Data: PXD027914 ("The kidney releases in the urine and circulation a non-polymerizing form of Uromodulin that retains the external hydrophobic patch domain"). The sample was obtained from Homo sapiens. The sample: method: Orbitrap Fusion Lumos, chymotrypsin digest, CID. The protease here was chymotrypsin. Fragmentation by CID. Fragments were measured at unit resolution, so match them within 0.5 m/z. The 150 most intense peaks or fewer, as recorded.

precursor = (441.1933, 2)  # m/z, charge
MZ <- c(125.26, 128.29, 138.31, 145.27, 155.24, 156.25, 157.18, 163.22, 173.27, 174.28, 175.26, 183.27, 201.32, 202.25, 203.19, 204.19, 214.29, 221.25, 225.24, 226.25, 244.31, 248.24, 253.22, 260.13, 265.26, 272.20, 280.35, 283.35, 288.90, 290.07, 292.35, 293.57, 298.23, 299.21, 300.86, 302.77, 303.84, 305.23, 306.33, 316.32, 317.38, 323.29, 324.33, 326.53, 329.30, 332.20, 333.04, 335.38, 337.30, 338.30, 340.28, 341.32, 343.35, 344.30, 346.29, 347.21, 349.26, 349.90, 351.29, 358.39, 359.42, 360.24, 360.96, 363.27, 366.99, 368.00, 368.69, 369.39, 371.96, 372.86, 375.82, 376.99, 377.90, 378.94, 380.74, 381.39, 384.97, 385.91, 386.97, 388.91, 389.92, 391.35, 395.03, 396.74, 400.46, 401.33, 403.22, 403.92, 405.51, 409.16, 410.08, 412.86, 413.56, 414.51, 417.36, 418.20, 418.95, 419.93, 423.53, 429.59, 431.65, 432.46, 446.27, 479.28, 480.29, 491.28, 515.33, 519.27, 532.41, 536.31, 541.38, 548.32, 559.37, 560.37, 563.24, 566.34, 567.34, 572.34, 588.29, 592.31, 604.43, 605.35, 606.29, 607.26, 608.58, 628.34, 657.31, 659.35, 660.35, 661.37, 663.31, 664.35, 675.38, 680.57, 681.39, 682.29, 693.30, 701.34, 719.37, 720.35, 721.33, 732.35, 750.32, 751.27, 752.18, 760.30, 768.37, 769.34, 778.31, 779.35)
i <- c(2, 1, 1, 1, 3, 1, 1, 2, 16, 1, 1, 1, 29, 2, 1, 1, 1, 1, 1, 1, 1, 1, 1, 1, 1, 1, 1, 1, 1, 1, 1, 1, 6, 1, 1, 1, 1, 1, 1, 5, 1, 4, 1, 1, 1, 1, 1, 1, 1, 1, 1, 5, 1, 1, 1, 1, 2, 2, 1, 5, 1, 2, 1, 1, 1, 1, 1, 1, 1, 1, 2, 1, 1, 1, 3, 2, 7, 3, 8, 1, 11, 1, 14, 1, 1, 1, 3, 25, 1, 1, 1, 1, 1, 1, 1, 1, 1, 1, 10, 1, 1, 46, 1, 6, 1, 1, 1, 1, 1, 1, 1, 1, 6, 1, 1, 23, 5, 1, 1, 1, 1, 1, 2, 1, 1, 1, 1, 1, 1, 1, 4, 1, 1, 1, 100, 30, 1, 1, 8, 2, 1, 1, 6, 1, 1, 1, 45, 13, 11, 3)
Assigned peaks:
y2 163.22
y3 323.29
y4 479.28
y5 566.34
y6 681.39
y6++ 341.32
y7 768.37
b2 201.32
b3 316.32
b4 403.22
b5 559.37
b6 719.37
b7++ 403.92
y6-H2O 663.31
y7-H2O 750.32
b3-H2O 298.23
a2 173.27
parent-H2O++ 432.46
y4 M+1 480.29
b5 M+1 560.37
y5 M+1 567.34
y6-H2O M+1 664.35
y6 M+1 682.29
b6 M+1 720.35
y7-H2O M+1 751.27
y7 M+1 769.34
Call: LSDSRC(+57.02)SG
Reliability: 99%
Competing matches: -
PTMs: carbamidomethylation on C6 | Theoretical neutral mass: 880.3709 Da | Intensity explained: 73% | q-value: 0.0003 | From protein: Uromodulin (UMOD, P07911) | Neutral mass: 880.372 Da | Termini: one end was not made by the enzyme